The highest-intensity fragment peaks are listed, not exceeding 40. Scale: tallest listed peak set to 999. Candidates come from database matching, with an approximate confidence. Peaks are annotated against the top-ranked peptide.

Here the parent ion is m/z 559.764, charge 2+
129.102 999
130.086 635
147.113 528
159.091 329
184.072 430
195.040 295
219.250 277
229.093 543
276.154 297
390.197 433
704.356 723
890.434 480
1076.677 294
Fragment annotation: y1-H2O = 129.102, y1-NH3 = 130.086, y1 = 147.113, Imm-W = 159.091, b2 = 229.093, y2 = 276.154, y3 = 390.197, y6 = 704.356, y7 = 890.434
Sequence: NNWNSINEK (confidence 0.99)
Mods: none; Molecular formula: C47H71N15O17; Calculated mass: 1117.5152 Da; Bond coverage: 5 of 8

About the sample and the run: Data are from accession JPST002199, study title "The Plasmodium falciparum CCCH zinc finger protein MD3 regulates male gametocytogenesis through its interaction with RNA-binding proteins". Recorded for this sample: organism: Plasmodium falciparum. The digest was prepared with trypsin. For these spectra the fragmentation method was HCD.